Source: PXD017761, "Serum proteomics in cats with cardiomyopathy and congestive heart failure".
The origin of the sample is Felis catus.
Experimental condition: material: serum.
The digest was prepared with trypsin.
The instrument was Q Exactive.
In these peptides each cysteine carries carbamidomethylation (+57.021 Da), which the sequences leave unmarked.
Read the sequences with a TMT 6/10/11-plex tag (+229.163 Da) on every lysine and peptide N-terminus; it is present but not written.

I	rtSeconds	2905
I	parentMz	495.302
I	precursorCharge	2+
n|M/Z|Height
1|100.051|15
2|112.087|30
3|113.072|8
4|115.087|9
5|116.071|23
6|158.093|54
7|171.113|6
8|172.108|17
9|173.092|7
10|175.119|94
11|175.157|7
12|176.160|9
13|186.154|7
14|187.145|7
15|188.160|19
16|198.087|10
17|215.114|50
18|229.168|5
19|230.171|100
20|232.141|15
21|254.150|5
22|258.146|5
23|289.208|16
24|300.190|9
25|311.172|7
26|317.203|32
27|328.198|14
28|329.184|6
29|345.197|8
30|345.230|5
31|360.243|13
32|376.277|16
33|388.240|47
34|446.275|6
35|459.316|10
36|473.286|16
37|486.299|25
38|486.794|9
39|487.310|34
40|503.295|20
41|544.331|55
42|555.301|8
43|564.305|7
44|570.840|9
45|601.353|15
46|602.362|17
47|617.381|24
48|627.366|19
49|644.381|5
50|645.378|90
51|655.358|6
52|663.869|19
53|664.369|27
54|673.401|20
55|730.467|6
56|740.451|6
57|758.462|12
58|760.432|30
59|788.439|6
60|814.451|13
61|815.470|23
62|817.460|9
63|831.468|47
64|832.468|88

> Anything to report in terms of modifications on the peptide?
None to report.

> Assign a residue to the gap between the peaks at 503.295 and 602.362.
The gap amounts to 99.067; the matching residue is valine (V) at residue mass 99.068.

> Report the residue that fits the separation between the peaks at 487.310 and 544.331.
The spacing of 57.021 matches glycine (G), whose residue mass is 57.021.

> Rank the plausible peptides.
#1 SAVGTIGR: 0.99

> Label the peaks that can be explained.
* 230.171 = intact tag
* 175.119 = y1
* 645.378 = b5
* 544.331 = b4
* 158.093 = y1-NH3
* 215.114 = y2-NH3
* 388.240 = b2
* 487.310 = b3
* 317.203 = b1
* 112.087 = immonium R-NH3
* 486.299 = precursor-H2O²⁺
* 617.381 = a5
* 673.401 = y7
* 503.295 = y5
* 627.366 = b5-H2O
* 602.362 = y6
* 289.208 = a1
* 232.141 = y2
* 328.198 = y3-NH3
* 360.243 = a2
* 758.462 = b6
* 459.316 = a3
* 171.113 = internal-AV
* 730.467 = a6
* 740.451 = b6-H2O
* 446.275 = y4
* 329.184 = internal-AVGT
* 258.146 = internal-VGT

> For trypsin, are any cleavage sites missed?
No site was missed.

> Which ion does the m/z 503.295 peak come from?
m/z 503.295 = y5; the last 5 residues (GTIGR), charge 1+.

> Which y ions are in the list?
y1, y2, y4, y5, y6 and y7.